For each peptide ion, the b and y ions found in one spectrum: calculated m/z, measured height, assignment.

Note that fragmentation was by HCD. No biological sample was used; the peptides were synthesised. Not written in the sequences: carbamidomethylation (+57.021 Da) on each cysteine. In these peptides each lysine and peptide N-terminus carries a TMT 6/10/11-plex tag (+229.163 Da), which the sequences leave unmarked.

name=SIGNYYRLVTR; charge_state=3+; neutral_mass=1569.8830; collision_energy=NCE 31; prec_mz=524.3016
mass/charge | INTENSITY % | Ion
:--- | :--- | :---
175.119 | 100 | y1
244.663 | 1 | y4(2+)
276.167 | 21 | y2
317.202 | 21 | b1
322.714 | 3 | y5(2+)
375.235 | 28 | y3
404.245 | 6 | y6(2+)
430.286 | 28 | b2
485.777 | 5 | y7(2+)
487.308 | 43 | b3
488.319 | 61 | y4

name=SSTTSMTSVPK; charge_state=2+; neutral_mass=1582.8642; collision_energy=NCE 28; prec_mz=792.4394
mass/charge | INTENSITY % | Ion
:--- | :--- | :---
317.202 | 8 | b1
376.276 | 3 | y1
404.234 | 4 | b2
473.328 | 100 | y2
505.282 | 7 | b3
572.397 | 5 | y3
606.330 | 6 | b4
659.429 | 5 | y4
693.362 | 7 | b5
760.477 | 9 | y5
824.402 | 10 | b6
891.517 | 4 | y6
925.450 | 5 | b7
978.549 | 4 | y7
1012.482 | 13 | b8
1079.597 | 3 | y8
1111.550 | 26 | b9
1180.645 | 2 | y9
1267.677 | 3 | y10

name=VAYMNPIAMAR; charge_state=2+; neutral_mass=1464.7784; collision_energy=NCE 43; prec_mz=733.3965
mass/charge | INTENSITY % | Ion
:--- | :--- | :---
175.119 | 58 | y1
246.156 | 9 | y2
329.239 | 62 | b1
377.197 | 9 | y3
400.276 | 56 | b2
448.234 | 12 | y4
561.318 | 3 | y5
563.339 | 66 | b3
658.370 | 27 | y6
694.380 | 45 | b4
772.413 | 12 | y7
808.422 | 100 | b5
903.454 | 14 | y8
905.475 | 6 | b6
1018.559 | 5 | b7
1066.517 | 10 | y9
1089.596 | 3 | b8
1137.554 | 27 | y10

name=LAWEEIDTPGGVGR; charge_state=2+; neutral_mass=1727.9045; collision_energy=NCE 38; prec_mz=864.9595
mass/charge | INTENSITY % | Ion
:--- | :--- | :---
175.119 | 21 | y1
232.140 | 6 | y2
331.209 | 3 | y3
343.254 | 75 | b1
388.230 | 6 | y4
414.291 | 64 | b2
445.252 | 7 | y5
542.305 | 30 | y6
600.371 | 19 | b3
643.352 | 100 | y7
729.413 | 20 | b4
758.379 | 6 | y8
858.456 | 23 | b5
871.463 | 8 | y9
971.540 | 6 | b6
1000.506 | 8 | y10
1086.567 | 25 | b7
1129.548 | 7 | y11
1187.615 | 5 | b8
1315.628 | 8 | y12
1386.665 | 9 | y13

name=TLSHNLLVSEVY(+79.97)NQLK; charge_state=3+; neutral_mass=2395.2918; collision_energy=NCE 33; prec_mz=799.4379
mass/charge | INTENSITY % | Ion
:--- | :--- | :---
331.218 | 1 | b1
334.700 | 10 | b4(2+)
376.276 | 39 | y1
391.722 | 78 | b5(2+)
444.302 | 2 | b2
448.264 | 100 | b6(2+)
489.360 | 24 | y2
504.806 | 55 | b7(2+)
531.334 | 4 | b3
537.283 | 2 | y6(2+)
554.340 | 22 | b8(2+)
597.856 | 6 | b9(2+)
617.418 | 10 | y3
662.377 | 12 | b10(2+)
668.393 | 7 | b4
711.911 | 4 | b11(2+)
731.461 | 15 | y4
782.436 | 5 | b5
833.426 | 5 | b12(2+)
890.448 | 1 | b13(2+)
895.520 | 7 | b6
954.477 | 2 | b14(2+)
974.491 | 17 | y5
1008.604 | 7 | b7
1073.559 | 8 | y6
1107.672 | 7 | b8
1194.704 | 1 | b9
1202.602 | 1 | y7
1289.634 | 14 | y8
1323.747 | 1 | b10
1388.702 | 6 | y9
1501.786 | 2 | y10

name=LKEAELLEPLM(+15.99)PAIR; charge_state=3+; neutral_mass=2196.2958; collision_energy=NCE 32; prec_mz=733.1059
mass/charge | INTENSITY % | Ion
:--- | :--- | :---
175.119 | 10 | y1
343.254 | 3 | b1
350.760 | 3 | b2(2+)
407.236 | 8 | y7(2+)
415.281 | 14 | b3(2+)
450.800 | 10 | b4(2+)
456.293 | 12 | y4
515.321 | 45 | b5(2+)
571.863 | 53 | b6(2+)
603.328 | 3 | y5
628.405 | 50 | b7(2+)
692.926 | 100 | b8(2+)
716.412 | 2 | y6
741.453 | 6 | b9(2+)
797.995 | 9 | b10(2+)
813.465 | 28 | y7
871.512 | 5 | b11(2+)
928.032 | 2 | y14(2+)
942.508 | 10 | y8
955.557 | 1 | b13(2+)
1012.099 | 2 | b14(2+)
1029.635 | 4 | b5
1055.592 | 6 | y9
1142.719 | 3 | b6
1168.676 | 3 | y10
1255.803 | 3 | b7
1297.718 | 1 | y11
1368.755 | 1 | y12
1384.845 | 7 | b8

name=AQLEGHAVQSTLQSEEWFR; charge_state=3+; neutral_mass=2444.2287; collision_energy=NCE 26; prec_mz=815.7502
mass/charge | INTENSITY % | Ion
:--- | :--- | :---
175.119 | 13 | y1
301.207 | 6 | b1
322.187 | 4 | y2
433.240 | 64 | b6(2+)
468.759 | 100 | b7(2+)
508.267 | 11 | y3
518.293 | 54 | b8(2+)
582.322 | 51 | b9(2+)
625.838 | 14 | b10(2+)
637.309 | 5 | y4
671.393 | 11 | b4
676.362 | 11 | b11(2+)
728.414 | 20 | b5
732.904 | 6 | b12(2+)
796.933 | 11 | b13(2+)
840.449 | 6 | b14(2+)
853.384 | 19 | y6
865.473 | 9 | b6
887.929 | 7 | y15(2+)
936.510 | 8 | b7
969.492 | 11 | b16(2+)
981.442 | 27 | y7
1035.578 | 9 | b8
1062.532 | 4 | b17(2+)
1094.526 | 16 | y8
1136.066 | 5 | b18(2+)
1195.574 | 12 | y9
1282.606 | 30 | y10
1410.665 | 33 | y11
1509.733 | 16 | y12
1580.770 | 6 | y13